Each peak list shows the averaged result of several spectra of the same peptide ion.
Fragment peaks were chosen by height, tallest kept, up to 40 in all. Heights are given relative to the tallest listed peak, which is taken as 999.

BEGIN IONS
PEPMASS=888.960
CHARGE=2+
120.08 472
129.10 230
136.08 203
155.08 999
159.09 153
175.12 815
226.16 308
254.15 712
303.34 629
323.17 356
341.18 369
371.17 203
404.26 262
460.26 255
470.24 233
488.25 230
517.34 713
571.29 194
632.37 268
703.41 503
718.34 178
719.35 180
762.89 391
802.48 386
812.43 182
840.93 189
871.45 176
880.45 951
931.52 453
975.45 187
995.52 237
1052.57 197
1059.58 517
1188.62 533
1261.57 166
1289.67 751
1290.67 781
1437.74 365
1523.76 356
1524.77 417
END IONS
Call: PGVSFTEQEVADLTKR (0.99)
Elemental formula: C77H125N21O27 | Theoretical neutral mass: 1775.9054 Da | Intensity explained: 78% | Taxon: Escherichia coli | Order not shown by the fragments: P1-G2, T14-K15
Assignments:
imm(F)	120.08
b2	155.08
y1	175.12
a3	226.16
b3	254.15
b4-H2O	323.17
b4	341.18
y3	404.26
a5	460.26
b5-H2O	470.24
b5	488.25
y4	517.34
b6-H2O	571.29
y5	632.37
y6	703.41
b7	718.34
y7	802.48
prec-NH3++	880.45
y8	931.52
b9	975.45
y9	1059.58
y10	1188.62
y11	1289.67
y11 isotope	1290.67
y13	1523.76
y13 isotope	1524.77

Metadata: Biological source: Escherichia coli. Fragmentation technique: HCD.